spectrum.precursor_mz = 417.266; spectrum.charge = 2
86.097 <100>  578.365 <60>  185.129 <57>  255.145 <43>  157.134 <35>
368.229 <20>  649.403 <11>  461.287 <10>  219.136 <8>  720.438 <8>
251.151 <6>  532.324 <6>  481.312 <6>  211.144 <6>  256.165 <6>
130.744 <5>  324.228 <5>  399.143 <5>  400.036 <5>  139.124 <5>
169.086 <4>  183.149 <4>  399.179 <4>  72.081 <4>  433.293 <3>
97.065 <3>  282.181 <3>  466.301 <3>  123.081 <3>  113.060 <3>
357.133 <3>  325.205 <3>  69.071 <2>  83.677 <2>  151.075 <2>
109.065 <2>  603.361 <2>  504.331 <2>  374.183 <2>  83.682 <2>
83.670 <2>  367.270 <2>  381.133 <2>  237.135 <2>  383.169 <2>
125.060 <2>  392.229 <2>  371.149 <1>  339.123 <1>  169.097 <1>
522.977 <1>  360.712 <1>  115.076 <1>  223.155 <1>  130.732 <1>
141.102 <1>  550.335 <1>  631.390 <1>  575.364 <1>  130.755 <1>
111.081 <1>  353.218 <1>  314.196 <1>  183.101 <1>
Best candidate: IAAPILHV
Assignment confidence: 99%
Elemental formula: C40H68N10O9
Intensity explained: 80%
Source protein: Glutathione hydrolase 5 proenzyme (GGT5, P36269)
Protein positions: 517-524
Precursor neutral mass: 832.517 Da
Residues whose order the peaks leave open: H7-V8
Marked peaks: {"255.145": "y(2)", "368.229": "y(3)", "481.312": "y(4)", "578.365": "y(5)", "649.403": "y(6)", "325.205": "y(6)++", "720.438": "y(7)", "185.129": "b(2)", "256.165": "b(3)", "353.218": "b(4)", "466.301": "b(5)", "237.135": "y(2)-H2O", "157.134": "a(2)", "141.102": "int(AP-CO)", "169.097": "int(AP)", "183.149": "int(PI-CO)", "211.144": "int(PI)", "223.155": "int(LH-CO)", "251.151": "int(LH)", "282.181": "int(API)", "324.228": "int(PIL)", "461.287": "int(PILH)", "72.081": "imm(V)", "86.097": "imm(L/I)"}

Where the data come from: This sample is of Homo sapiens origin. The sample: material: leukemic blasts; clinical group: acute myeloid leukemia; extract: MHC class I peptides. Protease digestion: not performed. Note that the instrument was Q Exactive HF.